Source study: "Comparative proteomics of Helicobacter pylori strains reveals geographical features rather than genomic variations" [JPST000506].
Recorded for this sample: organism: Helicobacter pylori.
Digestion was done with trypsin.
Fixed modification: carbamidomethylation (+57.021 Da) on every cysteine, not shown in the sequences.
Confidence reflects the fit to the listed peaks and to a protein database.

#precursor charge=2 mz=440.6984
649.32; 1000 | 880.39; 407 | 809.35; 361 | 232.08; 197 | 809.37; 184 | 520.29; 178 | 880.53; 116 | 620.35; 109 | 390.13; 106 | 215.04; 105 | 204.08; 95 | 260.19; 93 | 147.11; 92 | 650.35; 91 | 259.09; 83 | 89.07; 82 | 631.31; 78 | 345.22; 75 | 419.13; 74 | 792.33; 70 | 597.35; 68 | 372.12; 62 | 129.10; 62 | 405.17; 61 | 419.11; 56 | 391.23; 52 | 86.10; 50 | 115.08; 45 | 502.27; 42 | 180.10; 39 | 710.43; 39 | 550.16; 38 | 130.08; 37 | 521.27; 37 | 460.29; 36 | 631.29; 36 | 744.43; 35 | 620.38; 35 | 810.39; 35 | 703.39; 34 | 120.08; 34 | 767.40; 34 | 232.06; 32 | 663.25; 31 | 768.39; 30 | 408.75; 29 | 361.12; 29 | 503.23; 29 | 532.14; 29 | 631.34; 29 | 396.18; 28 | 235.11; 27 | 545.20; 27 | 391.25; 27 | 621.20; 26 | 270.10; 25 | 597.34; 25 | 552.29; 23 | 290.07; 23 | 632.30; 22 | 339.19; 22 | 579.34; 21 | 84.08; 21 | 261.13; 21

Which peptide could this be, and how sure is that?
ACEEMLK - 98%

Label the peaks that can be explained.
84.08 [immonium K-NH3], 86.10 [immonium L/I], 147.11 [y1], 204.08 [a2], 232.08 [b2], 259.09 [internal EE], 260.19 [y2], 361.12 [b3], 372.12 [internal EEM-H2O], 390.13 [internal EEM], 396.18 [y6-H2O^2+], 502.27 [y4-H2O], 520.29 [y4], 621.20 [b5], 631.31 [y5-H2O], 632.30 [y5-NH3], 649.32 [y5], 792.33 [y6-NH3], 809.35 [y6], 880.39 [prec]